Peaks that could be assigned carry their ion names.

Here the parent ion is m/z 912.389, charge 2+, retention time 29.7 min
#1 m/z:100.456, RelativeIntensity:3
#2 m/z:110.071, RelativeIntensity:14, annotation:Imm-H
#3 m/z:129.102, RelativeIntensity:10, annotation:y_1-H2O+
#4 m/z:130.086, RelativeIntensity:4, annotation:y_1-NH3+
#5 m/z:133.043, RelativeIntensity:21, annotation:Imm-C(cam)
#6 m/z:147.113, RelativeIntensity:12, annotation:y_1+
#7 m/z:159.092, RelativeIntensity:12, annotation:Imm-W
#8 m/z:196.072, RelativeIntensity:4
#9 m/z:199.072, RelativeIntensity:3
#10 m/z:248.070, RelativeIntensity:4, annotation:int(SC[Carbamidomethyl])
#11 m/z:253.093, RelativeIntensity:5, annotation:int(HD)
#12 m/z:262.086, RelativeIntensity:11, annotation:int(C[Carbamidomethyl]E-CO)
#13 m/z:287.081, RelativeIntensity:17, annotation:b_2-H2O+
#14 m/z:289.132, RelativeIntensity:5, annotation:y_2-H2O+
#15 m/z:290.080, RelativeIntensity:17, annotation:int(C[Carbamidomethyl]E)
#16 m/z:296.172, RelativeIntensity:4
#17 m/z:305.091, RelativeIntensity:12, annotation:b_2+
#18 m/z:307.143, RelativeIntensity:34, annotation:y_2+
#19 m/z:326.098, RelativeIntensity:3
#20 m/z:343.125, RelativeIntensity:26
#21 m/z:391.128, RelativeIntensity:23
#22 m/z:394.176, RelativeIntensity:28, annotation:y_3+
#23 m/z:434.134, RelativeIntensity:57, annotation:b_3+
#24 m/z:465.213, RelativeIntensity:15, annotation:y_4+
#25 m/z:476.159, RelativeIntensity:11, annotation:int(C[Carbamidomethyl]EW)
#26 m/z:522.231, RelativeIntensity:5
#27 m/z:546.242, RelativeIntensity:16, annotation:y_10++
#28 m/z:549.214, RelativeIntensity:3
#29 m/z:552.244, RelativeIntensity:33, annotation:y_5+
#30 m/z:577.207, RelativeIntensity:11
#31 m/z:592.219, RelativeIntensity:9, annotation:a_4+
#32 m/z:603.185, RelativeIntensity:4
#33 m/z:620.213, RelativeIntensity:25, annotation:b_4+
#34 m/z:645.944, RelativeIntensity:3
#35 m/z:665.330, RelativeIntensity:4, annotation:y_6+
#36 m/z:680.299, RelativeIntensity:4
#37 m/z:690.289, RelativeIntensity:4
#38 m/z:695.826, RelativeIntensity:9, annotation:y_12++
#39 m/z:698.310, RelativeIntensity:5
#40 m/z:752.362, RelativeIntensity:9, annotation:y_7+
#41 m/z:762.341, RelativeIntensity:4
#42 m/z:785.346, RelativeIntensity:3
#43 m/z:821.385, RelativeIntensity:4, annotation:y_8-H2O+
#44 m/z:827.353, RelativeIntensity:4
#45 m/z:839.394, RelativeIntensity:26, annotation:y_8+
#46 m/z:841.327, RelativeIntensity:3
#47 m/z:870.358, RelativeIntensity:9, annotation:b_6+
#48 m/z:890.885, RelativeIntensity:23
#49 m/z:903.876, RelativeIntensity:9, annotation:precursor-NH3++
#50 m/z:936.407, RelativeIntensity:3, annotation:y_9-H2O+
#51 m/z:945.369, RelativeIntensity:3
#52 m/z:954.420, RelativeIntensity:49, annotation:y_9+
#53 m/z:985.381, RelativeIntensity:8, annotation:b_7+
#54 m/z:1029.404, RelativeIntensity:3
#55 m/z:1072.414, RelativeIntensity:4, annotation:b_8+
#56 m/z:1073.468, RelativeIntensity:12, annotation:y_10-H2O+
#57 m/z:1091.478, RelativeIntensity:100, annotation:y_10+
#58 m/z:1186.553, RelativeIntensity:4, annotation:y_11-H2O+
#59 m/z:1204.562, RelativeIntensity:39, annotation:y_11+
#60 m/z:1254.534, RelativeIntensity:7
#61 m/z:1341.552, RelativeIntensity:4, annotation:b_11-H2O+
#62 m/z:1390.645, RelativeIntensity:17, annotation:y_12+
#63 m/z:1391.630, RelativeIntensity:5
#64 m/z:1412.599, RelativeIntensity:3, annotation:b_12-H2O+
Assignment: [Carbamyl]-TC[Carbamidomethyl]EWIHDSSLSASC[Carbamidomethyl]K
Estimated confidence: fairly high
Bond coverage: 13 of 14 | Protein match: Prosaposin (Psap, Q61207) | Location: 93-107 | Protein's organism: Mus musculus

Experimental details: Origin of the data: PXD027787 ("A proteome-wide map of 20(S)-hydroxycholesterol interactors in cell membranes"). Organism of origin: Mus musculus. Sample conditions: strain: NIH3T3; material: cell lysate; extract: biotinylated 20(S)-hydroxycholesterol probe pulldown. Protease for the digest: trypsin. Spectra were acquired by HCD fragmentation.